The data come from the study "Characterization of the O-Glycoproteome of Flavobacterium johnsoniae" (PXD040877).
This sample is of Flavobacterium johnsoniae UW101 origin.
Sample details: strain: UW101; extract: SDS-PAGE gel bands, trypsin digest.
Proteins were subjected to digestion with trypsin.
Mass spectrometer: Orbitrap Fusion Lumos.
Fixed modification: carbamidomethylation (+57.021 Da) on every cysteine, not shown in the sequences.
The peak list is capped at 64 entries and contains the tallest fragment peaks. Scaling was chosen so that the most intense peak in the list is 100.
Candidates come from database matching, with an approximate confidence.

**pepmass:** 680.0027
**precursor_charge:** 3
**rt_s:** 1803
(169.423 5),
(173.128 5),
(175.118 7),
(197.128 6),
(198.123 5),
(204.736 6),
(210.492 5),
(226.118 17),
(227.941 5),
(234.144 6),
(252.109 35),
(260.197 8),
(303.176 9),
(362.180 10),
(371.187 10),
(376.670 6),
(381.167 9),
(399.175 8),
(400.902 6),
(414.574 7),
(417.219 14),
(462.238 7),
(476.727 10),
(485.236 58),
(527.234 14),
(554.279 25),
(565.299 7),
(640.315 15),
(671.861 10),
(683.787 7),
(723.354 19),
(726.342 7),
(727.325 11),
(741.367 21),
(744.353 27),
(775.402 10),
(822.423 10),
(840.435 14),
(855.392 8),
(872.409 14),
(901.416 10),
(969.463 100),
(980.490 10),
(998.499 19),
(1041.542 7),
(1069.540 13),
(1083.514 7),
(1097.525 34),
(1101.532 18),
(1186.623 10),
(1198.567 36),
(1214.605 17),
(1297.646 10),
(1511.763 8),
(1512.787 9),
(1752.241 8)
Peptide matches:
  HNFQLTVTGAPQW(kyn)HNQR | good, 90%
Precursor error: -3.3 ppm
Intensity explained: 75%
Bonds covered: 15 of 16
Protein's organism: Flavobacterium johnsoniae
Observed mass: 2036.986 Da
Order taken from the database: H1-N2
Peak labels:
- 969.463: y7
- 485.236: y7(2+)
- 1198.567: y10
- 252.109: b2
- 1097.525: y9
- 744.353: y5
- 554.279: y4
- 741.367: b6
- 723.354: b6-18
- 998.499: b9
- 226.118: int PQ
- 640.315: b5
- 527.234: b4
- 840.435: b7
- 417.219: y3
- 872.409: y6
- 1069.540: b10
- 727.325: y5-17
- 371.187: b6(2+)
- 1297.646: y11
- 822.423: b7-18
- 362.180: b6-18(2+)
- 980.490: b9-18
- 303.176: y2
- 381.167: b3-18
- 399.175: b3
- 1511.763: y13
- 1041.542: a10
- 175.118: y1
- 462.238: b8-18(2+)
- 198.123: int PQ-28